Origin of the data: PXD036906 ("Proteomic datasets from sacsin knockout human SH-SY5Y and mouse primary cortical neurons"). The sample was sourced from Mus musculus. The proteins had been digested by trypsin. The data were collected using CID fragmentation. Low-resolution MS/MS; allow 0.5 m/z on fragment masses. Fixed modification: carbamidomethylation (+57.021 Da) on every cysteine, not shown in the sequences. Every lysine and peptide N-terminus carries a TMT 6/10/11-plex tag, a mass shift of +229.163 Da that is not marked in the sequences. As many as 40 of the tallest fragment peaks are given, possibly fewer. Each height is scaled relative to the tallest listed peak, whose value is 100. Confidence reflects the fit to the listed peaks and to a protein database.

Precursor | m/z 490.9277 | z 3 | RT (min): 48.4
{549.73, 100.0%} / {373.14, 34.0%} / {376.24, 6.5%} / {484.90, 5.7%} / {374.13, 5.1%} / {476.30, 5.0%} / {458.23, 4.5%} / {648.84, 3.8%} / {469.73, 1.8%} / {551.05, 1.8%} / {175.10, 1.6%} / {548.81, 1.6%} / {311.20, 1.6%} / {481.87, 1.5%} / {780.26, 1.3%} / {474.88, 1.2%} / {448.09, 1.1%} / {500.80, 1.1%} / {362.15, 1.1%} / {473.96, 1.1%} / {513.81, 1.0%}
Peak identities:
mz,ion
373.14,y3 +PTR
549.73,b6^2+
648.84,b8^2+ +PT
484.90,parent-H2O^3+
374.13,y3 iso1
Putative IDs:
1. RYFTWDPTR - 80%
2. something unlisted - 20%